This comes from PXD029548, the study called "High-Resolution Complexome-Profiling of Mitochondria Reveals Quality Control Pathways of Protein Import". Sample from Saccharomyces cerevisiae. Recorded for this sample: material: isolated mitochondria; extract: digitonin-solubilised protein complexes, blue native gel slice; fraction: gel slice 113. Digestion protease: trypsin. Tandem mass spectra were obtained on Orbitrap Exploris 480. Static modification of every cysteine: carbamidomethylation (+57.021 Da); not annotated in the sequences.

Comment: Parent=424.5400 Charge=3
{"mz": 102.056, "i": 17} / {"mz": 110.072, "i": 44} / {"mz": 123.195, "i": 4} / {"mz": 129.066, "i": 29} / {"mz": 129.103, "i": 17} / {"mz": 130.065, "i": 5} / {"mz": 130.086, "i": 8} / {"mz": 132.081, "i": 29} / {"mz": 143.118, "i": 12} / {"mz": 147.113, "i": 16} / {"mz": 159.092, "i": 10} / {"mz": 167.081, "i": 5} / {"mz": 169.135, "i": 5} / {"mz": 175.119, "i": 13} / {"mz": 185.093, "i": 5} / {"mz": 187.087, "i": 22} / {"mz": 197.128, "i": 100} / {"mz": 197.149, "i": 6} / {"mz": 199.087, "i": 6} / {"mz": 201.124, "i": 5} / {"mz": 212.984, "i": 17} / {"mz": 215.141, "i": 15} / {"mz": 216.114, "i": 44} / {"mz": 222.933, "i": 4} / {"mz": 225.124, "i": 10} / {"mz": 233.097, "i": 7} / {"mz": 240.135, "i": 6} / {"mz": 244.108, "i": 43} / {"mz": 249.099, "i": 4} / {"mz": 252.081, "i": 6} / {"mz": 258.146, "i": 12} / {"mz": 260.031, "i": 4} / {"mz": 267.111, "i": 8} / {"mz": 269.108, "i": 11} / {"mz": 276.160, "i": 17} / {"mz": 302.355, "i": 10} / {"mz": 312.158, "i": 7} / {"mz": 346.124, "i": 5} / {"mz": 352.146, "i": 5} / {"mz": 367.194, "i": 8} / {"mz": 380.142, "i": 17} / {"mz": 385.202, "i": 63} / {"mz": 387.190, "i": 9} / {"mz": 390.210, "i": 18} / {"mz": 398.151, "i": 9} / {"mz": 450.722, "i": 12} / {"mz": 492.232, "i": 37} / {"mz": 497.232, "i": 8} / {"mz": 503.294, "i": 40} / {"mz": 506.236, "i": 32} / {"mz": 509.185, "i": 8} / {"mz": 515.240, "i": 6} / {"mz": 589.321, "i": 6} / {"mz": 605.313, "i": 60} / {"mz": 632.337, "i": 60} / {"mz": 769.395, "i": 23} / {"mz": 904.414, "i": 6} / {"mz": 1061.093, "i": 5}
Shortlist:
- EIEMHEINTR [99%]
PTMs: none; Elemental formula: C52H86N16O19S; Calculated monoisotopic mass: 1270.5976 Da; Precursor error: +0.5 ppm; Share of listed intensity explained: 37%; Bond coverage: 7 of 9; Order not shown by the fragments: E1-I2, N8-T9
Matched peaks:
102.06	a1
110.07	imm. H
175.12	y1
215.14	a2
225.12	b2-H2O
380.14	int EMH-H2O
385.20	y6 2+
390.21	y3
398.15	int EMH
450.72	y7 2+
503.29	y4
506.24	y8-H2O 2+
515.24	y8 2+
632.34	y5
769.40	y6